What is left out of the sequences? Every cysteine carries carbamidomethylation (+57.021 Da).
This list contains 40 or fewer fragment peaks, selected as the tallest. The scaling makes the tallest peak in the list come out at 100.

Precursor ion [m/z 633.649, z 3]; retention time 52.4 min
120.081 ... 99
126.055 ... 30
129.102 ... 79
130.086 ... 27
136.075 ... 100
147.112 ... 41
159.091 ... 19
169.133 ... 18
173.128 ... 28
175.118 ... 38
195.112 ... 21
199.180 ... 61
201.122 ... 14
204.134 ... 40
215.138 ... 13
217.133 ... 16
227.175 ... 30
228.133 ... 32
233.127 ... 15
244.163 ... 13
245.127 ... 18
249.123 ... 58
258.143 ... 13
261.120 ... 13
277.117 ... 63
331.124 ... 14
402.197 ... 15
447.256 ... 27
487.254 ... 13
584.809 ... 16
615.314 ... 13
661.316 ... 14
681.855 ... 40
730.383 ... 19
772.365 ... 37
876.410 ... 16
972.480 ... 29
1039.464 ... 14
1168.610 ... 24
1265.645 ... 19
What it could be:
1) FEYPPPPVSLGSSSHAAR: 90%
Modified residues: none
Chemical formula: C86H127N23O26
Monoisotopic mass: 1897.9323 Da
Bond coverage: 8 of 17
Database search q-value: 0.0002
Neutral mass: 1897.925 Da
Assignments:
- immonium F, 120.081
- immonium Y, 136.075
- int SL-CO, 173.128
- y1+, 175.118
- int PP, 195.112
- int SL, 201.122
- int YP-CO, 233.127
- a2+, 249.123
- int SLG, 258.143
- int YP, 261.120
- b2+, 277.117
- y12++, 584.809
- y14++, 681.855
- y15++, 730.383
- y8+, 772.365
- y10+, 972.480
- y12+, 1168.610
- y13+, 1265.645

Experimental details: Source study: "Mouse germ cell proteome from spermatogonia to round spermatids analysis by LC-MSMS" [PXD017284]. The analysed material came from Mus musculus. Sample conditions: material: male germ cells; fraction: fraction 4. Digestion: trypsin. Instrument: Q Exactive HF; fragmentation: HCD.